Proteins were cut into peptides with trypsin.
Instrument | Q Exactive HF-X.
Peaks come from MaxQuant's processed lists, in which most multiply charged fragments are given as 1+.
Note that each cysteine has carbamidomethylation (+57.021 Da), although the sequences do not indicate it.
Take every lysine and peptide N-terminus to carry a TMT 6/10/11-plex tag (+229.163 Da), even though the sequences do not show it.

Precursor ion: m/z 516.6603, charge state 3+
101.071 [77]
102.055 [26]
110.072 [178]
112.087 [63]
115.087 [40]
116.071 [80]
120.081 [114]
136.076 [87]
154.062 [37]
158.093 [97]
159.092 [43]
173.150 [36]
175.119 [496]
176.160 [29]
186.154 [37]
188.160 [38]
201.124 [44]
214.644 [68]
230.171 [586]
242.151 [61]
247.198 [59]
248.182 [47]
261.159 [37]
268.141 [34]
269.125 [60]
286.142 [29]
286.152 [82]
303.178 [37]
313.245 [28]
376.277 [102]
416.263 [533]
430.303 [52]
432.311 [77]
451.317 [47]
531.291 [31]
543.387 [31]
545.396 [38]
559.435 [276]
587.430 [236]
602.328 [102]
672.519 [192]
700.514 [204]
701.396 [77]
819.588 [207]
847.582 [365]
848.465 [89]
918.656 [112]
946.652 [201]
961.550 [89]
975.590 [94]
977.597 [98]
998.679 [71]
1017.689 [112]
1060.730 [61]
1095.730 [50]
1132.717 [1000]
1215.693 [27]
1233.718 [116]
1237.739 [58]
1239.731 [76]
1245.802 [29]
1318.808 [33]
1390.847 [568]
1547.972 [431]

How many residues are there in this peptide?
Its length is 9 residues.

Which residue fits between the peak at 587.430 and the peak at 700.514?
Gap of 113.084 observed, consistent with residue mass 113.084 for leucine or isoleucine (L/I).

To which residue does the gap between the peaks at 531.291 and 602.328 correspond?
The step is 71.037; alanine (A) has residue mass 71.037 and matches it.

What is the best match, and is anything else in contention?
KLFVADLQR, 0.99

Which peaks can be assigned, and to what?
imm. Q 101.071, imm. R-NH3 112.087, imm. F 120.081, y1-NH3+ 158.093, y1+ 175.119, intact tag 230.171, int LQ 242.151, int LF 261.159, int VAD 286.142, y2-NH3+ 286.152, y2+ 303.178, y3+ 416.263, y4+ 531.291, a1+ 559.435, b1+ 587.430, y5+ 602.328, a2+ 672.519, b2+ 700.514, y6+ 701.396, a3+ 819.588, b3+ 847.582, y7+ 848.465, a4+ 918.656, b4+ 946.652, y8+ 961.550, b5+ 1017.689, b6+ 1132.717, b7+ 1245.802, precursor+ 1547.972